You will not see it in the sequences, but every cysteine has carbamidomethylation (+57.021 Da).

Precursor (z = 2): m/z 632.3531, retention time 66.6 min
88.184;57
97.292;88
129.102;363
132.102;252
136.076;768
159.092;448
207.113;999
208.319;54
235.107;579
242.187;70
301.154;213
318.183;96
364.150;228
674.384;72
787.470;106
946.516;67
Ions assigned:
y1: 132.102
y2: 318.183
y5: 674.384
y6: 787.470
b2: 235.107
b3: 364.150
b8: 946.516
a2: 207.113
int LK: 242.187
imm(Y): 136.076
imm(W): 159.092
Putative peptide: AYEILKVEWL - 99%
Chemical formula: C62H94N12O16; Monoisotopic mass: 1262.6911 Da; Precursor mass error: +0.5 ppm; Share of listed intensity explained: 83%; Backbone bonds with an ion: 6 of 9; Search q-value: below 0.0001; Protein: Transcription elongation factor GreA (greA, B8H1V7); Species: Caulobacter vibrioides; Measured neutral mass: 1262.692 Da; Residues whose order the peaks leave open: A1-Y2, K6-E8

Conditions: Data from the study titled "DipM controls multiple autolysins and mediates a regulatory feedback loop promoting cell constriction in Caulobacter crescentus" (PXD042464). Sample: Caulobacter vibrioides. Sample details: strain: NA1000 derivative; material: cells; extract: anti-FLAG co-immunoprecipitation after formaldehyde crosslinking. The digest was prepared with trypsin. Instrument: Q Exactive Plus; fragmentation: HCD.